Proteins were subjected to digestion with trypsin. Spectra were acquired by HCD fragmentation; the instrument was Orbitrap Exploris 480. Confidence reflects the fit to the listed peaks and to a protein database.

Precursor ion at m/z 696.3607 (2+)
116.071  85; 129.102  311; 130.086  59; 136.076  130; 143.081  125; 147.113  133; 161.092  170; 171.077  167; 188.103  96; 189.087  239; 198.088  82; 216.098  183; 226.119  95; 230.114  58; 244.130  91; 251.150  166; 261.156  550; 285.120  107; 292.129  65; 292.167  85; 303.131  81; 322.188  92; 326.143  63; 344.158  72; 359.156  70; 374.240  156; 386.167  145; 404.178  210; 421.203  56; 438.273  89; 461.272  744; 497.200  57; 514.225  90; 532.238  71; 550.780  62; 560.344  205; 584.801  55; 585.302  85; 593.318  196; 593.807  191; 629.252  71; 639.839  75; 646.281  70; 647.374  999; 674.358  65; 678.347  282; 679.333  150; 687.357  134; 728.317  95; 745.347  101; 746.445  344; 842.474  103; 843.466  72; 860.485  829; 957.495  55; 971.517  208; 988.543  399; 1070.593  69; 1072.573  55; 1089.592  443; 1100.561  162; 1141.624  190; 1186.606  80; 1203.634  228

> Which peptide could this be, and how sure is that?
#1 STNTQNVSVSINK - 0.99

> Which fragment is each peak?
y(6) 647.37; y(8) 860.49; y(4) 461.27; y(2) 261.16; y(10) 1089.59; y(9) 988.54; y(7) 746.45; y(1)-H2O 129.10; b(2) 189.09; y(11) 1203.63; b(4) 404.18; y(9)-NH3 971.52; y(5) 560.34; y(11)-H2O²⁺ 593.32; y(11)-NH3²⁺ 593.81; int(TN) 216.10; a(2) 161.09; b(2)-H2O 171.08; y(3) 374.24; b(4)-H2O 386.17; parent-H2O²⁺ 687.36; y(1) 147.11; b(3)-H2O 285.12; y(8)-H2O 842.47; b(7) 745.35; int(TN-CO) 188.10; b(7)-NH3 728.32; y(2)-NH3 244.13; b(5)-H2O 514.23; int(TN-H2O) 198.09; b(3) 303.13; y(11)-NH3 1186.61; int(NTQ) 344.16; y(8)-NH3 843.47; b(6)-NH3 629.25; b(5) 532.24; b(6) 646.28; y(1)-NH3 130.09; int(TQ) 230.11; y(10)-NH3 1072.57

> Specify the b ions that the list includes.
b2, b3, b4, b5, b6 and b7.

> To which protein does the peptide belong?
Biopolymer transport protein ExbD/TolR (Celly_2040, F0RDV1, Cellulophaga lytica), residues 50 to 62.

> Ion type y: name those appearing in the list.
y1, y2, y3, y4, y5, y6, y7, y8, y9, y10 and y11.

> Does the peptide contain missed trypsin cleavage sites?
None were missed.